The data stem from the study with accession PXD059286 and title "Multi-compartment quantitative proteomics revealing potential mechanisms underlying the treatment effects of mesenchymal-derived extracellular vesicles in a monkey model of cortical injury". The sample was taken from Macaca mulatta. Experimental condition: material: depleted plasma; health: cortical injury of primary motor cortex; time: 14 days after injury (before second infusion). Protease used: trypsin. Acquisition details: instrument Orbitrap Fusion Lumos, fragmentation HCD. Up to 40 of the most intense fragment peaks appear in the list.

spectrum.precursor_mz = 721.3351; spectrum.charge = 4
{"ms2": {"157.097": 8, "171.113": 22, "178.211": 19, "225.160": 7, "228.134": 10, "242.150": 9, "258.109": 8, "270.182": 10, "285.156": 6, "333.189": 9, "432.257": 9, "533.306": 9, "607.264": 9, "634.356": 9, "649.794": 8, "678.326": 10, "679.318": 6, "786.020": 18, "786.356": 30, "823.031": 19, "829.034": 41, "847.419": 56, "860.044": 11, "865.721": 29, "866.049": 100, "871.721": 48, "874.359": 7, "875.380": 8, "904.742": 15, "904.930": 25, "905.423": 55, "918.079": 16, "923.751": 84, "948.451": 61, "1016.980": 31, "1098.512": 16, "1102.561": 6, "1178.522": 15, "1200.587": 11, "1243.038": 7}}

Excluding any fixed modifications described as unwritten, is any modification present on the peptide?
Yes, the peptide is modified: carbamidomethylation on C6 and deamidation on N10.

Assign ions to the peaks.
157.10: internal-GV, 171.11: b2, 228.13: internal-VQ, 258.11: internal-QE, 270.18: b3, 285.16: internal-GVQ, 333.19: y3, 432.26: y4, 533.31: y5, 634.36: y6, 678.33: y18^3+, 786.02: y20^3+, 786.36: y20^3+ isotope, 829.03: y21^3+, 847.42: y15^2+, 871.72: y22^3+, 904.74: y23^3+, 904.93: y16^2+, 923.75: y24^3+, 948.45: y17^2+, 1016.98: y18^2+, 1098.51: y19^2+, 1102.56: y10, 1178.52: y20^2+, 1243.04: y21^2+

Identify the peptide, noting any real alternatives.
* LGVQEC(+57.02)YHSN(+0.98)GQSYRGTYFTTVTGR (very high)

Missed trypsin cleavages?
The missed-cleavage count is 1, with no cut after R15.

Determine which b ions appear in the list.
b2 and b3.

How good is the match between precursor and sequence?
Theoretical m/z 721.3345; mass error +0.8 ppm.

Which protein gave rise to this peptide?
Apolipoprotein(a) (LPA, P14417), residues 387 to 411; the same sequence is also encoded elsewhere (other genes: 1).